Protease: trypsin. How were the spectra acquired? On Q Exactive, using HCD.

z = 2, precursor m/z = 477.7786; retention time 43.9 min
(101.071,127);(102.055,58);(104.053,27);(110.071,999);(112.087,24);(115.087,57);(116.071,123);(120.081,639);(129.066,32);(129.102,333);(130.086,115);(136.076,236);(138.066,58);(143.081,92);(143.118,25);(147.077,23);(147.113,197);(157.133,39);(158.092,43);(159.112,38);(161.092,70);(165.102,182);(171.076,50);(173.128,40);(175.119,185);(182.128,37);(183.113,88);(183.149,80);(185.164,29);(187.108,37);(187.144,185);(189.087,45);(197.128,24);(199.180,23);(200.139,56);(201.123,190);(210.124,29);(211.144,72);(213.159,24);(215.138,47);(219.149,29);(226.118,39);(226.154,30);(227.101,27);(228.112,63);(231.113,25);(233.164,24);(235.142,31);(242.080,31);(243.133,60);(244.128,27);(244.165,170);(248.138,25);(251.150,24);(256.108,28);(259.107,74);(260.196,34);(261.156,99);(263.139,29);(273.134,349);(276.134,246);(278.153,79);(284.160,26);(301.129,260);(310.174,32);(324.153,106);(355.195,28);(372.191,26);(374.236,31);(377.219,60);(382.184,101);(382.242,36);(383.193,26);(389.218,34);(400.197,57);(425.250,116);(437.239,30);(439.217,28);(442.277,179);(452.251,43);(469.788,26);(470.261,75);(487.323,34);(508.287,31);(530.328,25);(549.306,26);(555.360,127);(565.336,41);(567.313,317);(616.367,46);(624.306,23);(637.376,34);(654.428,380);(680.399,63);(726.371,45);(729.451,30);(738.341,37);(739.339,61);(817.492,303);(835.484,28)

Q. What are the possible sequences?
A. HYVLPLGR (confidence 99%)

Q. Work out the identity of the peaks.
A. 110.071 imm H; 112.087 imm R-NH3; 136.076 imm Y; 158.092 y(1)-NH3; 175.119 y(1); 248.138 b(4)-H2O++; 273.134 a(2); 301.129 b(2); 382.184 b(3)-H2O; 400.197 b(3); 425.250 y(4)-NH3; 442.277 y(4); 555.360 y(5); 654.428 y(6); 817.492 y(7)

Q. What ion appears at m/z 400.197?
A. The peak at m/z 400.197 comes from b(3), that is, the first 3 residues (HYV), charge 1+.

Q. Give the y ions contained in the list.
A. y1, y4, y5, y6 and y7.